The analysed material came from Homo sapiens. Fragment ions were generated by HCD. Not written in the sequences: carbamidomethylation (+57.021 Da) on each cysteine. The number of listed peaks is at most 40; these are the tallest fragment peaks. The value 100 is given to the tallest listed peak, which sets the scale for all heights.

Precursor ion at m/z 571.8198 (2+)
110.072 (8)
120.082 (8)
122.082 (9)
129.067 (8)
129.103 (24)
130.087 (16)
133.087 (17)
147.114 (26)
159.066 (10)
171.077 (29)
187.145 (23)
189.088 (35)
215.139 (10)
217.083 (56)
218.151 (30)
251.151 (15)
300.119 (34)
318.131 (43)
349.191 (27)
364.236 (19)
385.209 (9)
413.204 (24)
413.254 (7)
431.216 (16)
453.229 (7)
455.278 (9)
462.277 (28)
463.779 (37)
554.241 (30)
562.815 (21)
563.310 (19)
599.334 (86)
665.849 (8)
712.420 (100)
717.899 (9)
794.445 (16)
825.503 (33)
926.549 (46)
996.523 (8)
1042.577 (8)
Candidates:
* TDTLIHLMAK - almost certain, 99%
Modified residues: none
Elemental formula: C50H87N13O15S
Precursor mass error: +7.4 ppm
Share of listed intensity explained: 84%
Backbone bonds with an ion: 8 of 9
Source protein: Estrogen receptor (ESR1, P03372)
Location: 483-492
Taxon: Homo sapiens
Observed mass: 1141.625 Da
What each peak is:
mz,ion
110.072,H immonium
129.103,y1-H2O
130.087,y1-NH3
147.114,y1
187.145,internal TL-CO
189.088,a2
215.139,internal TL
217.083,b2
218.151,y2
251.151,internal IH
300.119,b3-H2O
318.131,b3
349.191,y3
364.236,internal LIH
413.204,b4-H2O
413.254,y7(2+)
431.216,b4
453.229,internal HLMA
462.277,y4
463.779,y8(2+)
562.815,precursor-H2O(2+)
563.310,precursor-NH3(2+)
599.334,y5
712.420,y6
794.445,b7
825.503,y7
926.549,y8
996.523,b9